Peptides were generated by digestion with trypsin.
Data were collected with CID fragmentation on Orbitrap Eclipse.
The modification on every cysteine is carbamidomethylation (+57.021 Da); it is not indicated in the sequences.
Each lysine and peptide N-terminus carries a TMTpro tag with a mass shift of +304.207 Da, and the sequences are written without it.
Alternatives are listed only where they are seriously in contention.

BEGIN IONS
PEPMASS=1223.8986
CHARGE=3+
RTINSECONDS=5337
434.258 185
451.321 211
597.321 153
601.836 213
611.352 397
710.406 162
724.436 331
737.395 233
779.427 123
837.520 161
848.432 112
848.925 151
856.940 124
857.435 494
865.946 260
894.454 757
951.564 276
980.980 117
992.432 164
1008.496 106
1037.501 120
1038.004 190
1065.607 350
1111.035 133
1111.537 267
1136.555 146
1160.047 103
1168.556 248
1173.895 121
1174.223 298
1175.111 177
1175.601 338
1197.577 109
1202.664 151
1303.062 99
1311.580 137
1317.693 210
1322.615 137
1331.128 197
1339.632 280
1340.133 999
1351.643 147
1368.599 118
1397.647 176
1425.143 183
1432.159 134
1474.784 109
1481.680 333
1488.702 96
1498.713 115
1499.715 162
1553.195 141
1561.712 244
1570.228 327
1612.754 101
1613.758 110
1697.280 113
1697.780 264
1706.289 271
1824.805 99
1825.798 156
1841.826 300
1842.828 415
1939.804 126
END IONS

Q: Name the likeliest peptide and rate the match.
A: {"EYIS[+79.9663]DNQTNFNNDQEGVDHNNLLCK": "99%"}

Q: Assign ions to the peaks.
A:
451.321 → y1
611.352 → y2
724.436 → y3
837.520 → y4
951.564 → y5
1065.607 → y6
1202.664 → y7
601.836 → y7(2+)
1317.693 → y8
737.395 → y10(2+)
865.946 → y12(2+)
1037.501 → y15(2+)
1111.035 → y16(2+)
1339.632 → y20(2+)
434.258 → b1
597.321 → b2
710.406 → b3
992.432 → b5
1939.804 → b13
856.940 → y12-H2O(2+)
857.435 → y12-NH3(2+)
1331.128 → y20-NH3(2+)
779.427 → b4-H3PO4
894.454 → b5-H3PO4
1008.496 → b6-H3PO4
1136.555 → b7-H3PO4
1351.643 → b9-H3PO4
1498.713 → b10-H3PO4
1612.754 → b11-H3PO4
1841.826 → b13-H3PO4
1038.004 → y15(2+) M+1
1111.537 → y16(2+) M+1
1499.715 → b10-H3PO4 M+1
1613.758 → b11-H3PO4 M+1
1842.828 → b13-H3PO4 M+1

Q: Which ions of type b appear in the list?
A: b1, b2, b3, b5 and b13.

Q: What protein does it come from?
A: WW domain-containing protein (PF3D7_1111200, Q8IIQ0), residues 26 to 50.